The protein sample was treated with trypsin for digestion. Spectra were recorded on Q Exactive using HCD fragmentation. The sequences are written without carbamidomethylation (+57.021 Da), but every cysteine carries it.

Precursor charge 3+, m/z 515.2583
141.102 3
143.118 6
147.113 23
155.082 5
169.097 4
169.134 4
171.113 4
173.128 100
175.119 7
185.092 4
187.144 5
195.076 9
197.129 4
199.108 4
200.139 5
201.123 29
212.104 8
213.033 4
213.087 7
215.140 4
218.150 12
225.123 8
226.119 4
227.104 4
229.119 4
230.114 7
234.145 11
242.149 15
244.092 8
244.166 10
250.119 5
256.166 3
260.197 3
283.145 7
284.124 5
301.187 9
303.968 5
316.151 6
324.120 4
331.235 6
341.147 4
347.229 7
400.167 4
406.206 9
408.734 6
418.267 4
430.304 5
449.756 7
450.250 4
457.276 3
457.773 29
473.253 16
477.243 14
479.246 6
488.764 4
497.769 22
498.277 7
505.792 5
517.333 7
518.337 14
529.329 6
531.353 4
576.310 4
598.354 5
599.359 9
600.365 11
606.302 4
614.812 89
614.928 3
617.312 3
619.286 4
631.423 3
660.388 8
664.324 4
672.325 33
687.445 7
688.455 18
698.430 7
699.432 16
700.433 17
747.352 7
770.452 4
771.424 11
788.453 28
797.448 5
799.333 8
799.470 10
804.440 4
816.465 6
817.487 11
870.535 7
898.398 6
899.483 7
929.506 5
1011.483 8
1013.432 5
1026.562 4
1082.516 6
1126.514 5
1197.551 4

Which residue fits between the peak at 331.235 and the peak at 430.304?
With a residue mass of 99.068, valine (V) matches the gap of 99.069.

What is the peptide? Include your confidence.
SLDPADERDDVLAK
Confidence in the match: 0.99
Next best: none

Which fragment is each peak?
{"y1": 147.113, "a2": 173.128, "y2-18": 200.139, "b2": 201.123, "y2": 218.150, "int. DPA": 284.124, "b3": 316.151, "y3": 331.235, "y7^2+": 408.734, "y4": 430.304, "y8^2+": 473.253, "y11-17^2+": 606.302, "y11^2+": 614.812, "y12^2+": 672.325, "y7": 816.465}
Probably co-isolated: NPEGIAVISK/2 at m/z 514.29, with b2 212.104, y2 234.145, b3 341.147, y3 347.229, y5 517.333, y7 687.445